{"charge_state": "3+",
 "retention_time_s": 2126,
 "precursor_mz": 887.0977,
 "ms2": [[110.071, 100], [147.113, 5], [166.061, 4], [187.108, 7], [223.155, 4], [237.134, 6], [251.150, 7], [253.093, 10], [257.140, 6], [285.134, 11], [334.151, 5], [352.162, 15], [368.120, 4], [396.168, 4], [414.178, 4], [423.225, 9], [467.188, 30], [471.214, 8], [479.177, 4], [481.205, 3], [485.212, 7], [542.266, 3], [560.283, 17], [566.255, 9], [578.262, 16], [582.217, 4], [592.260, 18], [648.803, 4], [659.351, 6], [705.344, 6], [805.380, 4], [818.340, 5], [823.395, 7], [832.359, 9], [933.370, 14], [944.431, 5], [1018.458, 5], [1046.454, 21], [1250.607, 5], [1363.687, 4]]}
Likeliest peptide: DVHDVHDDLHLLAEYDIVHFEK
Confidence: near certain, 99%
Molecular formula: C120H175N31O38
Intensity explained: 87%
Cleavages seen: 15 of 21
Precursor neutral mass: 2658.271 Da
Order not fixed by the main ion series: D1-H3, H6-D7, A13-E14, Y15-D16, F20-E21
Assignments: y1 = 147.113, y3 = 423.225, y4 = 560.283, y5 = 659.351, y10 = 1250.607, y11 = 1363.687, b3 = 352.162, b4 = 467.188, b5 = 566.255, b7 = 818.340, b8 = 933.370, b9 = 1046.454, b10++ = 592.260, b11++ = 648.803, b12++ = 705.344, b14++ = 805.380, b16++ = 944.431, y4-H2O = 542.266, b3-H2O = 334.151, a2 = 187.108, a9 = 1018.458, internal LH-CO = 223.155, internal VH = 237.134, internal LH = 251.150, internal HD = 253.093, internal HF-CO = 257.140, internal HF = 285.134, internal HDD = 368.120, internal HFE-H2O = 396.168, internal HFE = 414.178, internal AEYD = 479.177, internal HDDL = 481.205, immonium H = 110.071

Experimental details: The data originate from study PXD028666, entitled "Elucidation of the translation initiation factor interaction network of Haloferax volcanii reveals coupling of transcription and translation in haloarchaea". Material from Haloferax volcanii was analysed. Experimental condition: material: cytoplasmic extract, nickel affinity eluate; extract: His6-tag co-affinity isolation, tryptic digest. Digested with trypsin. Acquired on LTQ Orbitrap Velos with HCD.